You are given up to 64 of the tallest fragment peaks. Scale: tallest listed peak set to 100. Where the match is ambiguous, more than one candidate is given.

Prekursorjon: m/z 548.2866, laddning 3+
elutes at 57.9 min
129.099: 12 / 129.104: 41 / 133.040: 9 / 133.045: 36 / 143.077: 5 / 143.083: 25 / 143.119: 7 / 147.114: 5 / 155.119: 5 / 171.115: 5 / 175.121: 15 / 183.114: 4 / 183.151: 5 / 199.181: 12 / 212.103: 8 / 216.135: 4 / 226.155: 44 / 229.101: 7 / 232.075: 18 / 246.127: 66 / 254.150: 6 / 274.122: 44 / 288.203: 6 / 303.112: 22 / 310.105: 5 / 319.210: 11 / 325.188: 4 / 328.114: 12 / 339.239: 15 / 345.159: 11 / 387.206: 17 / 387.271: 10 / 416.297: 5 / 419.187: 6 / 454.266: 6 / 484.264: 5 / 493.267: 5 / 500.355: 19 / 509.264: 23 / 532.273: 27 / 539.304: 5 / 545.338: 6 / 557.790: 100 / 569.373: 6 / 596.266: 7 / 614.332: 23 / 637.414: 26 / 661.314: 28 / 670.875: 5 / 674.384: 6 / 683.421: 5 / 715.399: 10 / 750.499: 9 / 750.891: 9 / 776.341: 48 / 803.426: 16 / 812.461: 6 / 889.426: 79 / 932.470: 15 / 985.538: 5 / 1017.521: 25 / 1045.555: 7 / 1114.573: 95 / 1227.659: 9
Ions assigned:
mz,ion
419.187,y3+ +RDE
532.273,y4+ +L
661.314,y5+ +E
776.341,y6+ +D
889.426,y7+ +L
1017.521,y8+ +K
509.264,y8++
1114.573,y9+ +P
557.790,y9++
1227.659,y10+ +L
614.332,y10++
670.875,y11++ +L
750.891,y12++ +C(cam)
143.083,b2+ +AA
303.112,b3+ +C(cam)
226.155,int PK
232.075,int AC(cam)
246.127,int C(cam)L-CO
274.122,int C(cam)L
339.239,int LPK
345.159,int AC(cam)L
387.206,int C(cam)LL
454.266,int PKLD
133.045,C(cam) immonium
Sequence: AAC(cam)LLPKLDELRDE 99%
Molecular formula: C70H119N19O24S; Monoisotopic mass: 1641.8396 Da; Bond coverage: 10 of 13; Neutral mass: 1641.838 Da

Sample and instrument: The specimen is from Homo sapiens. Sample details: clinical group: histologically normal; time: fetal; material: gut; extract: basic reversed-phase peptide fractionation; method: basic reversed-phase fractionation, LTQ Orbitrap Elite; fraction: 24. Fragmentation | HCD.